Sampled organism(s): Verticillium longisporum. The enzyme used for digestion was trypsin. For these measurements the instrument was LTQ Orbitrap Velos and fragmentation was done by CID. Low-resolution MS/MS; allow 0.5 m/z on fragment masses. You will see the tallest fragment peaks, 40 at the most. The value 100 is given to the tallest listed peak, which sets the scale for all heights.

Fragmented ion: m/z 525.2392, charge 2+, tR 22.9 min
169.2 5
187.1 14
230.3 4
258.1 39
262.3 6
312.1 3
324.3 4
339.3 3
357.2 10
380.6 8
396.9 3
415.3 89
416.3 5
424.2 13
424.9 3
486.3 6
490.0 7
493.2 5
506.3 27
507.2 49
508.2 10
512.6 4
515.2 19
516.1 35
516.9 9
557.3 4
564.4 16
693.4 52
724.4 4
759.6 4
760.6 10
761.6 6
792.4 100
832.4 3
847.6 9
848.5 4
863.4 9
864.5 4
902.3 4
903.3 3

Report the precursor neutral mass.
The value is 1048.464 Da, the product of (m/z − 1.00728) and 2.

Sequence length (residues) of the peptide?
The peptide has 9 residues.

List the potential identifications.
#1 AWVEAC(cam)DAK [0.99]

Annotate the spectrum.
230.3: a2
258.1: b2
339.3: b3-H2O
357.2: b3
396.9: y7²⁺
486.3: b4
490.0: y8²⁺
493.2: y4
516.1: p-H2O²⁺
557.3: b5
564.4: y5
693.4: y6
792.4: y7
832.4: b7

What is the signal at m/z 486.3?
It is b4 at m/z 486.3: the first 4 residues (AWVE), charge 1+.

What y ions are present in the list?
y4, y5, y6, y7 and y8.

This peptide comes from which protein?
Asl1-like glycosyl hydrolase catalytic domain-containing protein (BN1708_012349, A0A0G4L911), residues 263 to 271; number of other genes with the same peptide: 1.